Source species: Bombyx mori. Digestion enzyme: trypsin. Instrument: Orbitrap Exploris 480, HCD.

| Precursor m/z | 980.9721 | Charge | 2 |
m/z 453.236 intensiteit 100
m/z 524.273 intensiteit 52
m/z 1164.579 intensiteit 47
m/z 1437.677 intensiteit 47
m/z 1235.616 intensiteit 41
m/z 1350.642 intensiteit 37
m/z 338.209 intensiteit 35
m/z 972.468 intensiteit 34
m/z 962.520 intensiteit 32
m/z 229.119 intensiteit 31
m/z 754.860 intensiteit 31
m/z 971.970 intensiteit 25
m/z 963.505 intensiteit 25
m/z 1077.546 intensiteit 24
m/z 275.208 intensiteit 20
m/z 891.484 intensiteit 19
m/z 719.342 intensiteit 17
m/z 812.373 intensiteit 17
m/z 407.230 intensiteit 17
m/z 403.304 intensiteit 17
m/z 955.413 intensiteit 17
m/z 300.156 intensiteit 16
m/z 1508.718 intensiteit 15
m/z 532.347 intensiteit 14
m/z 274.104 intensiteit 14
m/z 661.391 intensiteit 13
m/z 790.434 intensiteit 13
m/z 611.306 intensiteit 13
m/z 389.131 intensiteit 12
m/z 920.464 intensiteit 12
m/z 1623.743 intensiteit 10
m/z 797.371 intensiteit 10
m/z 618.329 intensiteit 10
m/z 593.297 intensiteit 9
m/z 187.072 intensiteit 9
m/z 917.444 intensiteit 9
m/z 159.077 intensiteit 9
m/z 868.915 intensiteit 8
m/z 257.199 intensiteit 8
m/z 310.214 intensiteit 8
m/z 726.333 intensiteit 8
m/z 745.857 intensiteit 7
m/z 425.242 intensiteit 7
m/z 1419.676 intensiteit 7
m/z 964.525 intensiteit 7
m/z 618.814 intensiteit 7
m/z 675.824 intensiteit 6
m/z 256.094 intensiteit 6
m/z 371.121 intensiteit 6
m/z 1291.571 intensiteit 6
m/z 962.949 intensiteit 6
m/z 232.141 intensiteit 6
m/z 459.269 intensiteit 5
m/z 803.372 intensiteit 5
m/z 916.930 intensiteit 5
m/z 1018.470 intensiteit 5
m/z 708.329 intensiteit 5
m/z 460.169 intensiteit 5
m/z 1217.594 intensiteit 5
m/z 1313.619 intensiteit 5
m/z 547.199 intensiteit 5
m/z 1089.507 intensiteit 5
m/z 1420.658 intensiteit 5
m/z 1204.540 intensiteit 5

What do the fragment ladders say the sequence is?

Taking the precursor at m/z 980.9721 with its charge of 2+, we get a neutral mass of 1959.930 Da.

y ladder (C-terminus first), start = water + proton (19.018):
y2 275.208: +256.190 = a mass that would fit K + K
y3 403.304: +128.096 = K
y4 532.347: +129.043 = E
y5 661.391: +129.044 = E
y6 790.434: +129.043 = E
y7 891.484: +101.050 = T
y8 962.520: +71.036 = A
y9 1077.546: +115.026 = D
y10 1164.579: +87.033 = S
y11 1235.616: +71.037 = A
y12 1350.642: +115.026 = D
y13 1437.677: +87.035 = S
y14 1508.718: +71.041 = A
y15 1623.743: +115.025 = D
Gap from the last y ion to MH+: 337.19 = an unresolved gap

The b ions, taken from the N-terminus, build up from a proton (1.007):
b? 338.209: +337.202 = an unresolved gap
b? 453.236: +115.027 = D
b? 524.273: +71.037 = A
b? 611.306: +87.033 = S
b? 726.333: +115.027 = D
b? 797.371: +71.038 = A

Sequence with mass gaps: <337.202>DASDASDATEEEK<256.190>.

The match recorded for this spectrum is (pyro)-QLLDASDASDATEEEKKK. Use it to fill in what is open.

Gap 337.202 -> (pyro)-QLL (337.200)
Gap 256.190 -> KK (256.190)
Peptide mass: 1959.927 Da (calculated).

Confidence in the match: 0.99
Annotated peaks: y2 +KK (275.208); y3 +K (403.304); y4 +E (532.347); y5 +E (661.391); y6 +E (790.434); y7 +T (891.484); y8 +A (962.520); y9 +D (1077.546); y10 +S (1164.579); y11 +A (1235.616); y12 +D (1350.642); y12^2 (675.824); y13 +S (1437.677); y13^2 (719.342); y14 +A (1508.718); y14^2 (754.860); y15 +D (1623.743); y15^2 (812.373); y16^2 +L (868.915); b3 +(pyro)-QLL (338.209); b4 +D (453.236); b5 +A (524.273); b6 +S (611.306); b7 +D (726.333); b8 +A (797.371); y2-18 (257.199); y11-18 (1217.594); y13-18 (1419.676); y13-17 (1420.658); y14-18^2 (745.857); y15-18^2 (803.372); b6-18 (593.297); b7-18 (708.329); a3 (310.214); a4 (425.242); precursor-18^2 (971.970); precursor-17^2 (972.468); int. AS (159.077); int. DA (187.072); int. LD (229.119); int. DAS-18 (256.094); int. DAS (274.104); int. LDA (300.156); int. DASD (389.131)